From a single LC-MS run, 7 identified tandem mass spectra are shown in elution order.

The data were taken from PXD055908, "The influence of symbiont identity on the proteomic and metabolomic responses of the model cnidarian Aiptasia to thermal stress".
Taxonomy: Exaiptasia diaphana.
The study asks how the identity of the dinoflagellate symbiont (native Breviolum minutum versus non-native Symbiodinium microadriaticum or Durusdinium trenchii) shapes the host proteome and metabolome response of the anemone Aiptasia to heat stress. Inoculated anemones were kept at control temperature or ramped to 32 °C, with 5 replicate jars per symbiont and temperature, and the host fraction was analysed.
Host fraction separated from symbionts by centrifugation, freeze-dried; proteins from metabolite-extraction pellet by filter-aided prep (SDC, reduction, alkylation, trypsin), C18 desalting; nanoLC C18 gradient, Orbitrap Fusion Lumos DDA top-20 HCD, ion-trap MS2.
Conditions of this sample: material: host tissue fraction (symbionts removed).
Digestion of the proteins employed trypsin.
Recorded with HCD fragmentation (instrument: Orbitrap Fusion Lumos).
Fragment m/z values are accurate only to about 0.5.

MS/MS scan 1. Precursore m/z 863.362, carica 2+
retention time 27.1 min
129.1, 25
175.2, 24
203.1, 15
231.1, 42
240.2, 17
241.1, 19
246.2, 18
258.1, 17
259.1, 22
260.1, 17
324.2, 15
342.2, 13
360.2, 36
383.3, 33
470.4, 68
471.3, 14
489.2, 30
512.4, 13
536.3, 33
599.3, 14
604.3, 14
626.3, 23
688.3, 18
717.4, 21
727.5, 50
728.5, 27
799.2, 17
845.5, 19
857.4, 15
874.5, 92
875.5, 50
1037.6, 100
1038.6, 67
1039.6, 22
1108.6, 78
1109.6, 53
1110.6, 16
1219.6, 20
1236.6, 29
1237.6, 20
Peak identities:
y1 +R 175.2
y2 +A 246.2
y3 +H 383.3
y4 +E 512.4
y5 +N 626.3
y6 +T 727.5
y7 +F 874.5
y8 +Y 1037.6
y9 +A 1108.6
y10 +Q 1236.6
b2 +DD 231.1
b3 +E 360.2
b4 +E 489.2
b6 +QA 688.3
y7-NH3 857.4
y10-NH3 1219.6
b3-H2O 342.2
b5-H2O 599.3
a2 203.1
y6 isotope 728.5
y7 isotope 875.5
y8 isotope 1038.6
y9 isotope 1109.6
y10 isotope 1237.6
Proposed peptide: DDEEQAYFTNEHAR at M+1 (confident, 99%)
Mods: none
Formula: C72H101N21O29

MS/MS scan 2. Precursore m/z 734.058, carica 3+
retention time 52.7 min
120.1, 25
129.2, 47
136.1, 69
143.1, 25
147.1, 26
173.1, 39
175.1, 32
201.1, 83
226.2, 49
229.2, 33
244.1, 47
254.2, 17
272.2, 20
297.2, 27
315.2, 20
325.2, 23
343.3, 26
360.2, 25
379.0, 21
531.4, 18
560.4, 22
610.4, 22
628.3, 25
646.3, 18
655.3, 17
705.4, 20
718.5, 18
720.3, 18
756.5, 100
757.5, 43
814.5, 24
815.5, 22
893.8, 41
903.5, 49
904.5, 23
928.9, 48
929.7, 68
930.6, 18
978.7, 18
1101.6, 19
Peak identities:
y1 +K 147.1
y3 +NV 360.2
y5 +SI 560.4
y7 +PV 756.5
y7^2 379.0
y15^2 893.8
y16^2 +A 928.9
y17^2 +V 978.7
b2 +AA 143.1
b3 +T 244.1
b4 +V 343.3
y1-H2O 129.2
y2-NH3 229.2
b3-H2O 226.2
b4-H2O 325.2
y7 isotope 757.5
Proposed peptide: AATVAAQC[Carbamidomethyl]QWDKIPVSINVK at M+1 (fairly confident, 90%)
Mods: carbamidomethylation on C8
Formula: C97H159N27O29S

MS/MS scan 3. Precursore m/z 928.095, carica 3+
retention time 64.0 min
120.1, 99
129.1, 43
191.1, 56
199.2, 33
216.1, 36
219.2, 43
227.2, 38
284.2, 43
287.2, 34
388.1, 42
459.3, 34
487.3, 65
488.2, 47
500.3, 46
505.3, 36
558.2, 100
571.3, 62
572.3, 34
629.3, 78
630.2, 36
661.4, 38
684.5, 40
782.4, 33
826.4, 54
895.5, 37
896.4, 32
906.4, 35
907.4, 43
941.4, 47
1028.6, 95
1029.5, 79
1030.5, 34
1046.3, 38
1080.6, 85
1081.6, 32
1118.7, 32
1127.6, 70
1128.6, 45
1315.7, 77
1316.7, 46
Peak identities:
y2 +HK 284.2
y4 +SE 500.3
y5 +A 571.3
y6 +I 684.5
y8 +AA 826.4
y9 +D 941.4
y10 +S 1028.6
y11 +V 1127.6
y13 +GM 1315.7
y20^2 1046.3
b2 +AF 219.2
b5 +TNA 505.3
b5-H2O 487.3
a2 191.1
imm F 120.1
y10 isotope 1029.5
y11 isotope 1128.6
y13 isotope 1316.7
Proposed peptide: AFTNAADGIDDVEFGMVSDAAIASEHK at M+1 (confident, 99%)
Mods: none
Formula: C119H181N31O44S

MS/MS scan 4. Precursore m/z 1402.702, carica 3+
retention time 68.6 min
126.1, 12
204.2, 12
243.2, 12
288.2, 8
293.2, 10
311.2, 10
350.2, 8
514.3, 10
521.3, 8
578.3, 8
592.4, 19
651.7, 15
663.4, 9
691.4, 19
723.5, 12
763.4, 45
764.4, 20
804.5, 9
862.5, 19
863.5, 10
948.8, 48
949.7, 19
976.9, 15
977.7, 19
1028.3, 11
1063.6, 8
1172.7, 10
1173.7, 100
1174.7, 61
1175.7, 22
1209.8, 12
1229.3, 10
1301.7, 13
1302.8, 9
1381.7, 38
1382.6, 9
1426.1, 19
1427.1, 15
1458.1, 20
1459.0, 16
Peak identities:
y7 763.4
y8 +V 862.5
y11 +PTI 1173.7
y12 +K 1301.7
y18^2 948.8
y19^2 +G 976.9
y27^2 1458.1
y35^3 1229.3
b2 +LE 243.2
b4 +YD 521.3
b5 +A 592.4
b6 +V 691.4
b7 +L 804.5
b34^3 1209.8
a6 663.4
y12^2 or y19^3 651.7
y7 isotope 764.4
y8 isotope 863.5
y11 isotope 1174.7
y12 isotope 1302.8
Proposed peptide: LEYDAVLAGDEDPFRLEM[Oxidation]ATGPPGTLEKPTIVPSAFGER at M+1 (fairly confident, 85%) / another sequence or form (doubtful, 15%)
Mods: oxidation on M18
Formula: C187H290N46O62S

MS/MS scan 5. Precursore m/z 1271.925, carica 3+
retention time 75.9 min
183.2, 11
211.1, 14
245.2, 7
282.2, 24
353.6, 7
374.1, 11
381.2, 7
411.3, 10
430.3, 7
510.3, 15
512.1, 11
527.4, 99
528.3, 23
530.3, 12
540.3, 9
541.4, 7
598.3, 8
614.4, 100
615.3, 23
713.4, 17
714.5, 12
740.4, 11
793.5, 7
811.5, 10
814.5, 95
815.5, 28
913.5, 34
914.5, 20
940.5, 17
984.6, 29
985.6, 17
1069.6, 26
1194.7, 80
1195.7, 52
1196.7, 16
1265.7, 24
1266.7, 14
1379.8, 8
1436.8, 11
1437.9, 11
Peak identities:
y4 430.3
y5 +P 527.4
y6 +S 614.4
y7 +V 713.4
y8 +T 814.5
y9 +V 913.5
y10 +A 984.6
y12 +PL 1194.7
y12^2 598.3
y14 +NA 1379.8
y15 +G 1436.8
b5 530.3
b7 +PL 740.4
b8 +A 811.5
b9 +E 940.5
b10 +E 1069.6
y5-NH3 510.3
b8-H2O 793.5
y5 isotope 528.3
y6 isotope 615.3
y8 isotope 815.5
y9 isotope 914.5
y10 isotope 985.6
y12 isotope 1195.7
Proposed peptide: GVDEEPLAEEPVEFLC[Carbamidomethyl]DC[Carbamidomethyl]SEAGNAPLAVTVSPPTGR at M+1 (fairly confident, 90%)
Mods: carbamidomethylation on C16 and carbamidomethylation on C18
Formula: C162H254N42O60S2

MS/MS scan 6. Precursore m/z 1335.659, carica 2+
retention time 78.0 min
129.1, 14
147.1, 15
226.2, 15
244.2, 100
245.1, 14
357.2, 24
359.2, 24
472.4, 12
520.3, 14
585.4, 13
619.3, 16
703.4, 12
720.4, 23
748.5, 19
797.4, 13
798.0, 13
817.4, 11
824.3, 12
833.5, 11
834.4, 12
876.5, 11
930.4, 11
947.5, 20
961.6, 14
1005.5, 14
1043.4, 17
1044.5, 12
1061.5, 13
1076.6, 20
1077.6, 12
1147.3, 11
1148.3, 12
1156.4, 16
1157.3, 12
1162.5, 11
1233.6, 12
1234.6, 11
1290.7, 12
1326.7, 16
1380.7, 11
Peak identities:
y1 +K 147.1
y3 +IP 357.2
y4 +D 472.4
y5 +L 585.4
y6 +Y 748.5
y7 +Q 876.5
y8 +E 1005.5
y9 +A 1076.6
y20^2 1156.4
b3 +KDD 359.2
b5 +PY 619.3
b6 +T 720.4
b7 +N 834.4
b8 +L 947.5
b9 +N 1061.5
b10 +T 1162.5
b11 +A 1233.6
b12 +F 1380.7
b14^2 +NV 797.4
b17^2 +AEQ 961.6
y1-H2O 129.1
y20-H2O^2 1147.3
b6-NH3 703.4
b7-NH3 817.4
b8-NH3 930.4
b9-H2O 1043.4
y2-H2O or b2-H2O 226.2
y2 or b2 244.2
y9 isotope 1077.6
b11 isotope 1234.6
Proposed peptide: KDDPYTNLNTAFNVAEQYLDIPK at M+1 (confident, 98%)
Mods: none
Formula: C120H181N29O40

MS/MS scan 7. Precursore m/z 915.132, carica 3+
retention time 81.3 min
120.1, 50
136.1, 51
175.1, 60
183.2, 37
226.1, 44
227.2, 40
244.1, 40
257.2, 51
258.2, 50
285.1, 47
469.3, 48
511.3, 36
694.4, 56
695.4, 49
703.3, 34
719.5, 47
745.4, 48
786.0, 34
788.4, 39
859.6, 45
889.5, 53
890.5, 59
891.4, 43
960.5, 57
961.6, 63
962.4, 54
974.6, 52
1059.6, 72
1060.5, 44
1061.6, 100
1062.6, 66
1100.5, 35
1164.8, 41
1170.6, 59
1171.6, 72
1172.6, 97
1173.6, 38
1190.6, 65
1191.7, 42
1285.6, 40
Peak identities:
y1 +R 175.1
y6 788.4
y7 +A 859.6
y8 +D 974.6
y9 +S 1061.6
y10 +E 1190.6
b6 745.4
b20^2 1171.6
imm Y 136.1
y9 isotope 1062.6
y10 isotope 1191.7
Proposed peptide: LYPEIEPQPVIC[Carbamidomethyl]LESDAC[Carbamidomethyl]NLLIR at M+1 (fairly confident, 90%)
Mods: carbamidomethylation on C12 and carbamidomethylation on C18
Formula: C121H196N30O38S2